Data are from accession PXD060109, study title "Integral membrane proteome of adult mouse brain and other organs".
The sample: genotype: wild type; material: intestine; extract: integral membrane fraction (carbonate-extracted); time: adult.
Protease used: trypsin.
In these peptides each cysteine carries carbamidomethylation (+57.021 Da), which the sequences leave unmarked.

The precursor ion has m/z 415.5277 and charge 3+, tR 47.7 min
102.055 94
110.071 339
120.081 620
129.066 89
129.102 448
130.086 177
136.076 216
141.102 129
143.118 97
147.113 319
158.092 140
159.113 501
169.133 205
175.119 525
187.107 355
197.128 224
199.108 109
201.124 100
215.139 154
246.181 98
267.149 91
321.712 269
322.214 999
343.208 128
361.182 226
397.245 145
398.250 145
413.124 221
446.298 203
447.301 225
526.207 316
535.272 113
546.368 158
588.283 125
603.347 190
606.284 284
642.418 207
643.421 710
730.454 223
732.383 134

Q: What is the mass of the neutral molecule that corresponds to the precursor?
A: Taking the proton mass 1.00728 off the m/z and then multiplying by 3 gives 1243.561 Da.

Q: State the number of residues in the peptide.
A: The peptide has 11 residues.

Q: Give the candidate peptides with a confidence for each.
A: {"HCDLLGSTGER": "almost certain, 99%"}

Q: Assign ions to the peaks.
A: {"immonium E": 102.055, "immonium H": 110.071, "y1-NH3": 158.092, "y1": 175.119, "y3": 361.182, "b3": 413.124, "b4": 526.207, "y6": 606.284}

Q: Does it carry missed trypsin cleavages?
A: It has none.

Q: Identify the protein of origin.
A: Hormone-sensitive lipase (Lipe, P54310), residues 406 to 416.

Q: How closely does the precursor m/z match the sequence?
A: Calculation gives m/z 415.5278, hence an error of -0.2 ppm.